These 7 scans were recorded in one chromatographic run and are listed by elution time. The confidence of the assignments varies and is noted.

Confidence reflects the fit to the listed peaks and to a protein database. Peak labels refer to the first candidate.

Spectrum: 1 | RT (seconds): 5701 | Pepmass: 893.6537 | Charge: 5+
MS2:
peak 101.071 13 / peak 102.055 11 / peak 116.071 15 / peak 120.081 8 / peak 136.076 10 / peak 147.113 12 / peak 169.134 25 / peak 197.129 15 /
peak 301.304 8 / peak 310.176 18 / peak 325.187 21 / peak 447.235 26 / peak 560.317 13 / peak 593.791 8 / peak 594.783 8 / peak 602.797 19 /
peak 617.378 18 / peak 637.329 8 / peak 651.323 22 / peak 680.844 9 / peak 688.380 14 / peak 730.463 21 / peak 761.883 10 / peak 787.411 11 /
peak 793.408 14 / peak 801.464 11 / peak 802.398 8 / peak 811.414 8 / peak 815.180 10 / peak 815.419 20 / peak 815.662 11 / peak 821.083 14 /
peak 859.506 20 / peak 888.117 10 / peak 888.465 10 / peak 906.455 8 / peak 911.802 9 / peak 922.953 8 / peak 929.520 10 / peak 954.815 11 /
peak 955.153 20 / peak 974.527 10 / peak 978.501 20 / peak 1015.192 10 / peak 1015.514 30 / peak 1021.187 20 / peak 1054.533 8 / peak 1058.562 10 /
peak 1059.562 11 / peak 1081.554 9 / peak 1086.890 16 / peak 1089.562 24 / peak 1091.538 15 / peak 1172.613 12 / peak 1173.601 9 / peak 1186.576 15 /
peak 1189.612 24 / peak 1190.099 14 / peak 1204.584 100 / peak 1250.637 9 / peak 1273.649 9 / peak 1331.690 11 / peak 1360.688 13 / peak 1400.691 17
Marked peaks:
- y1 +K, 147.113
- y2 +Y, 310.176
- y3 +H, 447.235
- y4 +I, 560.317
- y5 +Q, 688.380
- y6 +L, 801.464
- y7 +Q, 929.520
- y8 +E, 1058.562
- y9 +N, 1172.613
- y10 +T, 1273.649
- y10++, 637.329
- y11 +S, 1360.688
- y11++, 680.844
- y13++ +NE, 802.398
- y15++ +LQ, 922.953
- y22++, 1331.690
- y22+++, 888.117
- y23+++ +A, 911.802
- y24+++ +E, 954.815
- y25+++ +A, 978.501
- y26+++ +Q, 1021.187
- b5, 617.378
- b6 +L, 730.463
- b7 +E, 859.506
- b8 +D, 974.527
- b9 +D, 1089.562
- b10 +D, 1204.584
- b10++, 602.797
- b11++ +P, 651.323
- b12 +V, 1400.691
- b20++, 1173.601
- b10-H2O, 1186.576
- b10-H2O++, 593.791
- int PV-CO, 169.134
- int PV, 197.129
- int PVQ, 325.187
- immonium Q, 101.071
- immonium E, 102.055
- immonium Y, 136.076
- y24+++ iso1, 955.153
- y8 iso1, 1059.562
Suggested sequence: IARLYLEDDDPVQAEAYINRASLLQNESTNEQLQIHYK isolated at M+3
Certainty: 95%
Calculated mass: 4460.2248 Da
Matched intensity: 70%
Protein match: COP9 signalosome complex subunit 4 (Cops4, O88544)
Residues: 151-188

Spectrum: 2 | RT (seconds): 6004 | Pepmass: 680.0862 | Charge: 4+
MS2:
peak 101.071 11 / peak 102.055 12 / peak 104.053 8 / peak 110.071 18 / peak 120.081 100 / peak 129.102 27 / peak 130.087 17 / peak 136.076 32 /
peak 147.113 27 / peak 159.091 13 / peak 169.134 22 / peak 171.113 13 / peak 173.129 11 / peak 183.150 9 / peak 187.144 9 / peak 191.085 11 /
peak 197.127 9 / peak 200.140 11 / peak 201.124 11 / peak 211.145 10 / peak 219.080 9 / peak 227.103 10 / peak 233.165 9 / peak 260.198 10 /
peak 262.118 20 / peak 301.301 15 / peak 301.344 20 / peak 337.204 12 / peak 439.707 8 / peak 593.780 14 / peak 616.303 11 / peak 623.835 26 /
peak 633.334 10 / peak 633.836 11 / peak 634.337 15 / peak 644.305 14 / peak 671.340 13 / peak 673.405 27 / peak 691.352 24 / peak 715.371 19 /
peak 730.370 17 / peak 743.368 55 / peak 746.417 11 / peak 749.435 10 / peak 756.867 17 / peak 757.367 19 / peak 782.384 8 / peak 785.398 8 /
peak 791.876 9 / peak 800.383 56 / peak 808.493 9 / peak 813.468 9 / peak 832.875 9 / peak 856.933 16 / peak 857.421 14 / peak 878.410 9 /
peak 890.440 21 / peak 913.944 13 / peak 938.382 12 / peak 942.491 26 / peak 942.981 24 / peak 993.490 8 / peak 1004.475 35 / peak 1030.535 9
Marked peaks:
- y1 +K, 147.113
- y11++, 633.836
- y12++ +D, 691.352
- y13++ +M, 756.867
- y14++ +S, 800.383
- y15++ +I, 856.933
- y16++ +N, 913.944
- b6, 644.305
- b7 +V, 743.368
- b8 +F, 890.440
- b9 +N, 1004.475
- b23+++, 857.421
- y1-H2O, 129.102
- y1-NH3, 130.087
- y14-NH3++, 791.876
- a6, 616.303
- a7, 715.371
- immonium Q, 101.071
- immonium E, 102.055
- immonium M, 104.053
- immonium F, 120.081
- y11++ iso1, 634.337
- y13++ iso1, 757.367
Suggested sequence: SVREDGVFNISMDNTCSLFRGLQK isolated at M+1
Certainty: 90%
Calculated mass: 2715.3109 Da
Matched intensity: 50%
Protein match: GMP synthase [glutamine-hydrolyzing] (Gmps, Q3THK7)
Residues: 122-145

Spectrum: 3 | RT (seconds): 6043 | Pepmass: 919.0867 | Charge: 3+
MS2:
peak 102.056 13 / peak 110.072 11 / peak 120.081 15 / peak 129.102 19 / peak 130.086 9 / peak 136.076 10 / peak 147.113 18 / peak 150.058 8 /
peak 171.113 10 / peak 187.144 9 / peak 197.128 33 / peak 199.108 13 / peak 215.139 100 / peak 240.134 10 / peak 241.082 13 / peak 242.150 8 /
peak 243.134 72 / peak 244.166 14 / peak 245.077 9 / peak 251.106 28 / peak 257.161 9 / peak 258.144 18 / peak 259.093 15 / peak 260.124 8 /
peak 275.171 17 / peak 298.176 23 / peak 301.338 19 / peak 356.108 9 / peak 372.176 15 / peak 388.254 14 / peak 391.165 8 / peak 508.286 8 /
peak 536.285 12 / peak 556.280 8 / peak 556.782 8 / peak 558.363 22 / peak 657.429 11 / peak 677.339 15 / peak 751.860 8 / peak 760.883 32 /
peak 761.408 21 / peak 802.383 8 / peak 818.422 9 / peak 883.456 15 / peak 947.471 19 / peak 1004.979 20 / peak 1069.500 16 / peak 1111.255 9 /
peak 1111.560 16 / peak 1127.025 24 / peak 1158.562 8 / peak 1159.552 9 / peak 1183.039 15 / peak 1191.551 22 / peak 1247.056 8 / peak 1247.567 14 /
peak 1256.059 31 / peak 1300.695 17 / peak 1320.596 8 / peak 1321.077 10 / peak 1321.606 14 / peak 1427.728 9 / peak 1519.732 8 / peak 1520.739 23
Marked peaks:
- y1 +K, 147.113
- y2 +Q, 275.171
- y3 +I, 388.254
- y5 +GL, 558.363
- y6 +V, 657.429
- y15++, 818.422
- y17++ +EE, 947.471
- y18++ +D, 1004.979
- y19++ +E, 1069.500
- y20++ +D, 1127.025
- y21++ +E, 1191.551
- y22++ +E, 1256.059
- y23++ +E, 1320.596
- b2 +LE, 243.134
- b3 +E, 372.176
- y1-H2O, 129.102
- y1-NH3, 130.086
- y2-H2O, 257.161
- y2-NH3, 258.144
- y21-NH3++, 1183.039
- y22-H2O++, 1247.056
- y22-NH3++, 1247.567
- a2, 215.139
- int GL, 171.113
- int EE-H2O, 241.082
- int IQ, 242.150
- int ED, 245.077
- int EE, 259.093
- immonium E, 102.056
- immonium F, 120.081
Suggested sequence: LEEEDEDEEDGERGCTFLVGLIQK isolated at M+2
Certainty: 99%
Calculated mass: 2752.2385 Da
Matched intensity: 56%

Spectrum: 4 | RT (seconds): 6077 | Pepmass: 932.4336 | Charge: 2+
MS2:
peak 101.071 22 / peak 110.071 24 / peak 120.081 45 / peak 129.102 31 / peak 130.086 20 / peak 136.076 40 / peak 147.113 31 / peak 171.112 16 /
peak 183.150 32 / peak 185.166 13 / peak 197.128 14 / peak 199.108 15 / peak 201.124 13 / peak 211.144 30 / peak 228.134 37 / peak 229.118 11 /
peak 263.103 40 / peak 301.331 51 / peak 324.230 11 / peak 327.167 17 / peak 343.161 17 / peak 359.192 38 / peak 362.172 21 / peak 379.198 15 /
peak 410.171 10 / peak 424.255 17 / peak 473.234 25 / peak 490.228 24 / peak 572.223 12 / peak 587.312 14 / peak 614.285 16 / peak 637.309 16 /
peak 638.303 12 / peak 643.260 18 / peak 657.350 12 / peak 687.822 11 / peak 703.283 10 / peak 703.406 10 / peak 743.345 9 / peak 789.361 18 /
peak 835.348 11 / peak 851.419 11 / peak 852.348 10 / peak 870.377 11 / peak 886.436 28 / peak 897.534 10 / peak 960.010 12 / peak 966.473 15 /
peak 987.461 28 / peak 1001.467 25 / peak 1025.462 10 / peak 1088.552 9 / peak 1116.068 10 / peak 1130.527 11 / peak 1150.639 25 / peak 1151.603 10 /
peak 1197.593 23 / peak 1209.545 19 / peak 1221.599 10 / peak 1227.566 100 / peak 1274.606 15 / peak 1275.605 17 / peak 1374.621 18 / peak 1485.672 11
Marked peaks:
- y1 +K, 147.113
- y3 +PD, 359.192
- y4 +N, 473.234
- y7 +NWI, 886.436
- y8 +N(+0.98), 1001.467
- y9 +E, 1130.527
- y10 +P, 1227.566
- y10++, 614.285
- y11 +F, 1374.621
- y11++, 687.822
- b2 +FD, 263.103
- b3 +V, 362.172
- b4 +Q, 490.228
- b5 +F, 637.309
- y1-H2O, 129.102
- y1-NH3, 130.086
- y10-H2O, 1209.545
- y12-NH3, 1485.672
- y12-NH3++, 743.345
- int DVQ, 343.161
- immonium Q, 101.071
- immonium F, 120.081
Suggested sequence: FDVQFPEN(+0.98)NWINPDK
Certainty: 90%
Also possible: FDVQFPENN(+0.98)WINPDK, probability 5%
Localization is not certain.
Calculated mass: 1862.8475 Da
Error: +2.7 ppm
Matched intensity: 45%
Protein match: DnaJ homolog subfamily A member 2 (Dnaja2, Q9QYJ0)
Residues: 333-347

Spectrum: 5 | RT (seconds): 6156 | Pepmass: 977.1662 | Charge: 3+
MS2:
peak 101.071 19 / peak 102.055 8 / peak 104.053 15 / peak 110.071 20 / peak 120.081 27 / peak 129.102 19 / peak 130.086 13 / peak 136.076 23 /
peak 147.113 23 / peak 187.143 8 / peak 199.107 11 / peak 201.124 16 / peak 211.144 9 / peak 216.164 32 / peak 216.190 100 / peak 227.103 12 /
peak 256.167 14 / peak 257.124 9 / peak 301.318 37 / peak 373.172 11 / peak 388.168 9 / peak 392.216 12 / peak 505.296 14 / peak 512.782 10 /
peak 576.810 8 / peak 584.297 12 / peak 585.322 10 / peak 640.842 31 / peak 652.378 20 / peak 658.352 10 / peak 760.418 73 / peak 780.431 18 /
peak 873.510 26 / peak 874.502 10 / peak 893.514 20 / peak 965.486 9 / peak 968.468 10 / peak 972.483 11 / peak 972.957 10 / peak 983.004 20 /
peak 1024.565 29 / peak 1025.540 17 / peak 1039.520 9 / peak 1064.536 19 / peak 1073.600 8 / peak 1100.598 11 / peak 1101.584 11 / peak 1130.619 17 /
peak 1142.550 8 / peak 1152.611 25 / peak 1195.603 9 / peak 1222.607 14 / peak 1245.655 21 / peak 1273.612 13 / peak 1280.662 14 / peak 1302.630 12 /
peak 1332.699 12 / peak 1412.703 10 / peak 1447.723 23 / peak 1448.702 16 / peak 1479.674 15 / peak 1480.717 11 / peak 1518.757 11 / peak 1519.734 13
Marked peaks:
- y1 +K, 147.113
- y4 +SAS, 392.216
- y5 +L, 505.296
- y8 +PSA, 760.418
- y9 +L, 873.510
- y11 +SI, 1073.600
- y12 +G, 1130.619
- y13 +N(+0.98), 1245.655
- y14 +S, 1332.699
- b2 +IP, 211.144
- b6, 652.378
- b7 +Q, 780.431
- b8 +L, 893.514
- b9 +M, 1024.565
- b9++, 512.782
- b10 +Q, 1152.611
- b10++, 576.810
- b11 +Q, 1280.662
- b11++, 640.842
- y1-H2O, 129.102
- y1-NH3, 130.086
- y14-NH3++, 658.352
- int N(+0.98)GSI, 373.172
- immonium Q, 101.071
- immonium M, 104.053
Suggested sequence: IPDRAVQLMQQMANSN(+0.98)GSILPSALSASK isolated at M+1
Certainty: 90%
Calculated mass: 2927.4845 Da
Matched intensity: 43%
Protein match: BAR/IMD domain-containing adapter protein 2 (Baiap2, Q8BKX1)
Residues: 236-263

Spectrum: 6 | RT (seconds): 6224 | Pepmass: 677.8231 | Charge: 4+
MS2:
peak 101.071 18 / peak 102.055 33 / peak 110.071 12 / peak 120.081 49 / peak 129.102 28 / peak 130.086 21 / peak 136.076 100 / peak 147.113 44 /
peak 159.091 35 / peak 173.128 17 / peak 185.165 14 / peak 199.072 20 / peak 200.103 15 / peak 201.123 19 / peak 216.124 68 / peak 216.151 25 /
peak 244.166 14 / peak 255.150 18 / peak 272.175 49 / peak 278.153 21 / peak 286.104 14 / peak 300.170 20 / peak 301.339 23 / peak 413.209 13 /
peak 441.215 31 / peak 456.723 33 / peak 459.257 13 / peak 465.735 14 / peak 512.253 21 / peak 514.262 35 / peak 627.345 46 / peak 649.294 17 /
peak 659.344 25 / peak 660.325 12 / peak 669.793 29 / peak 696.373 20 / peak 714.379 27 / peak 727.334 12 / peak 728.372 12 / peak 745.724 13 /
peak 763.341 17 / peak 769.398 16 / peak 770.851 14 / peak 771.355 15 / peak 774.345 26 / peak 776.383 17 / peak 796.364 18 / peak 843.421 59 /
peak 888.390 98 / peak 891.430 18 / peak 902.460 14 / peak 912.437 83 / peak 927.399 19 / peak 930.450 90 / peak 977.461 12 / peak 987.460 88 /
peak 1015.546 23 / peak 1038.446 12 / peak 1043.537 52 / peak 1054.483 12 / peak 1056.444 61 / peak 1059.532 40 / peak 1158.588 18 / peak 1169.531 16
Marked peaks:
- y1 +K, 147.113
- y12++, 770.851
- b6, 728.372
- b7 +Y, 891.430
- b8 +Y, 1054.483
- y1-H2O, 129.102
- y1-NH3, 130.086
- immonium Q, 101.071
- immonium E, 102.055
- immonium H, 110.071
- immonium F, 120.081
- immonium Y, 136.076
- y12++ iso1, 771.355
Suggested sequence: VYTHNLYYLAQVYQHMEMFEK isolated at M+1
Certainty: 65%

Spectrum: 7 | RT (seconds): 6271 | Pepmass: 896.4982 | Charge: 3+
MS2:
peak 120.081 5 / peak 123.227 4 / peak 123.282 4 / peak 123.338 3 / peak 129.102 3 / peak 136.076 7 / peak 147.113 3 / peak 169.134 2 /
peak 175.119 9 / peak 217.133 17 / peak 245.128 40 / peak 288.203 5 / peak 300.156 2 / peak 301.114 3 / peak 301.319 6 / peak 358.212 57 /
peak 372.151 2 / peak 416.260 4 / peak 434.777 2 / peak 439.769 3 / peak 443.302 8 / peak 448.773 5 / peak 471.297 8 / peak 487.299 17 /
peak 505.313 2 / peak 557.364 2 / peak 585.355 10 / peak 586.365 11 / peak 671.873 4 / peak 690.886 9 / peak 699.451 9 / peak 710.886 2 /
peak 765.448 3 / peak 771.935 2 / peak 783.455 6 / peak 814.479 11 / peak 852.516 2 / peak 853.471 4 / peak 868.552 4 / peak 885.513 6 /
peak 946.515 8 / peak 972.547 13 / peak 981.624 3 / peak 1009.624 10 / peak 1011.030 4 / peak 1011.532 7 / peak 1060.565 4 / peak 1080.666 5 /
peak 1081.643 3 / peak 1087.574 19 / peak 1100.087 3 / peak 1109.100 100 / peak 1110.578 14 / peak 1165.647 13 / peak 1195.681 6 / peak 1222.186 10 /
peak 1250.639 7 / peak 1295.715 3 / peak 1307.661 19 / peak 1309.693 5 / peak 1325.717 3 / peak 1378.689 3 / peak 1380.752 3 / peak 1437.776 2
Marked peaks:
- y1 +R, 175.119
- y13++, 671.873
- y15++ +SI, 771.935
- y16++ +Y, 853.471
- y18++ +SV, 946.515
- y19++ +E, 1011.030
- y20++ +V, 1060.565
- y21++ +P, 1109.100
- y22++ +L, 1165.647
- y23++ +L, 1222.186
- y24++ +F, 1295.715
- b2 +PF, 245.128
- b3 +L, 358.212
- b4 +L, 471.297
- y13-NH3, 1325.717
- y21-H2O++, 1100.087
- a2, 217.133
- a4, 443.302
- immonium F, 120.081
- immonium Y, 136.076
- y19++ iso1, 1011.532
Suggested sequence: PFLLPVESVYSIPGRGTVVTGTLER
Certainty: 90%
Calculated mass: 2686.4694 Da
Error: +1.3 ppm
Matched intensity: 55%
Protein match: Elongation factor Tu, mitochondrial (Tufm, Q8BFR5)
Residues: 257-281

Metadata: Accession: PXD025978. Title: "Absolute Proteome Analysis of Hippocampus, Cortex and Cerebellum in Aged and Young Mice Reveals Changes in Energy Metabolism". In terms of species, the sample is from Mus musculus. The sample: strain: C57BL/10J; extract: SDS lysate, MED FASP LysC and trypsin digest. Digest: trypsin. These are HCD spectra acquired on Q Exactive HF.